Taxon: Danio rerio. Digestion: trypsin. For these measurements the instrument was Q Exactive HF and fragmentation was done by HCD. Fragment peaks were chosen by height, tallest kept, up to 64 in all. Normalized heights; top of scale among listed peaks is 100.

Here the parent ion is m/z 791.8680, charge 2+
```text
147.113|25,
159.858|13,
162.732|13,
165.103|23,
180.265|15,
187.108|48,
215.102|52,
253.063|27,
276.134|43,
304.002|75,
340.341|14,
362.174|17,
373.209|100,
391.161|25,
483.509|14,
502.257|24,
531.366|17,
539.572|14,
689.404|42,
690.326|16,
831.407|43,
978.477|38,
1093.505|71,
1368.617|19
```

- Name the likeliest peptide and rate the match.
  DVFQDFSELEPEK (prob. 99%)

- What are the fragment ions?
  * 147.113 = y1
* 373.209 = y3
* 502.257 = y4
* 831.407 = y7
* 978.477 = y8
* 1093.505 = y9
* 1368.617 = y11
* 215.102 = b2
* 362.174 = b3
* 187.108 = a2
* 276.134 = internal-FQ
* 391.161 = internal-FQD